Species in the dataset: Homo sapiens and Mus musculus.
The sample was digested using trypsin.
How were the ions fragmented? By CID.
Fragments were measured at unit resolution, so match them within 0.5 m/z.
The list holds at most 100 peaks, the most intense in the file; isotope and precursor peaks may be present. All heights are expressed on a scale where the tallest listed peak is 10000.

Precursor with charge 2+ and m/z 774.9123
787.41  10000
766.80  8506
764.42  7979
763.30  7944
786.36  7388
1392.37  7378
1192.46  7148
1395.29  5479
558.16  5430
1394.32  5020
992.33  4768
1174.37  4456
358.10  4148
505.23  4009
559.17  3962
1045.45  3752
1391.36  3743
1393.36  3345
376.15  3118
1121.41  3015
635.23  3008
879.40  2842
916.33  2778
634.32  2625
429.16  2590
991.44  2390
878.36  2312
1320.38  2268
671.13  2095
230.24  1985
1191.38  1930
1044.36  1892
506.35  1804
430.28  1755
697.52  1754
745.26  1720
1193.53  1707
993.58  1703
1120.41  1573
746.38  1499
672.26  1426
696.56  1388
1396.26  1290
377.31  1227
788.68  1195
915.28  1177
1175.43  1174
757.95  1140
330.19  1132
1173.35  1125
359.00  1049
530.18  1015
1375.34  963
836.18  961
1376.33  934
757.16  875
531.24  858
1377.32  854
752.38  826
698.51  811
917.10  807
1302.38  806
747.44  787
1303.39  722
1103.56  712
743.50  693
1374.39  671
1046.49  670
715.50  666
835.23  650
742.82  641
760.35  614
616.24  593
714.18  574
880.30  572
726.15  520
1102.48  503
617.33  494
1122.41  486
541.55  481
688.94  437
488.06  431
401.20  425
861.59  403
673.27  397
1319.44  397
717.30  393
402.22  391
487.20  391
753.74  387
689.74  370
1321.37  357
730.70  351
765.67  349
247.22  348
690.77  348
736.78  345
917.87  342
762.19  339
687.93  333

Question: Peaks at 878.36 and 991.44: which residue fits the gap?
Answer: They sit 113.08 apart, and that matches leucine or isoleucine (L/I) (residue mass 113.08).

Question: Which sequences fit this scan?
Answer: (tmt)-QAELDEEEK(tmt)
Match probability: 99%

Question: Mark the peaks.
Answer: 330.19 a1+, 358.10 b1+, 359.00 b1+ 13C, 376.15 y1+, 401.20 a2+, 429.16 b2+, 505.23 y2+, 506.35 y2+ 13C, 530.18 a3+, 558.16 b3+, 616.24 y3-H2O+, 634.32 y3+, 745.26 y4-H2O+, 763.30 y4+, 766.80 p-NH3++, 786.36 b5+, 878.36 y5+, 915.28 b6+, 991.44 y6+, 1044.36 b7+, 1102.48 y7-H2O+, 1120.41 y7+, 1191.38 y8+

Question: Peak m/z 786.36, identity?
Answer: m/z 786.36 is assigned as b5+, that is, the first 5 residues (QAELD), charge 1+.

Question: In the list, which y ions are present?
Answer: y1, y2, y3, y4, y5, y6, y7 and y8.

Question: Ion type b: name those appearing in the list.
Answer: b1, b2, b3, b5, b6 and b7.

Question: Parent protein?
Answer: Protein bassoon (BSN, Q9UPA5, Homo sapiens), residues 2962 to 2970 (shared; other genes: 3).